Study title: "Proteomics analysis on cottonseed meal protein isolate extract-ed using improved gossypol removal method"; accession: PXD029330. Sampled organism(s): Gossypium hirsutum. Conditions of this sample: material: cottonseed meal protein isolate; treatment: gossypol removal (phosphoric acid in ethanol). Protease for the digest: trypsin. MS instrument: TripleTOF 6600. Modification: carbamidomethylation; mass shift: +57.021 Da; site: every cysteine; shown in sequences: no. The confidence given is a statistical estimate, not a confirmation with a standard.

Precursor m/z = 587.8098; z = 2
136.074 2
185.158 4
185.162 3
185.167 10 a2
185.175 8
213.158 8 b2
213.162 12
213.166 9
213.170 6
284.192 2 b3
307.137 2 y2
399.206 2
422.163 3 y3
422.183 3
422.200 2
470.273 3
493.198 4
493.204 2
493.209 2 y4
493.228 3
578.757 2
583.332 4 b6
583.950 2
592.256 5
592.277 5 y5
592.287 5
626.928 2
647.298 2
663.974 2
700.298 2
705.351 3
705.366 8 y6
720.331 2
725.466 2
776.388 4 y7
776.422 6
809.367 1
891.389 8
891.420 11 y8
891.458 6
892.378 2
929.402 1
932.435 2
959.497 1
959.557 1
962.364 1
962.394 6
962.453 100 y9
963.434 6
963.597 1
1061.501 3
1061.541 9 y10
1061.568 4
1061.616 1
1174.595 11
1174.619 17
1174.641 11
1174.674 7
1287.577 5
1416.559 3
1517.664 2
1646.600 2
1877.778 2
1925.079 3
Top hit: IVADALVADCK
Probability correct: 99%
Modified residues: only the fixed ones
Molecular formula: C50H87N13O17S
Calculated monoisotopic mass: 1173.6064 Da
Precursor error: -1.1 ppm
Intensity explained: 44%
Bonds covered: 9 of 10
Neutral mass: 1173.605 Da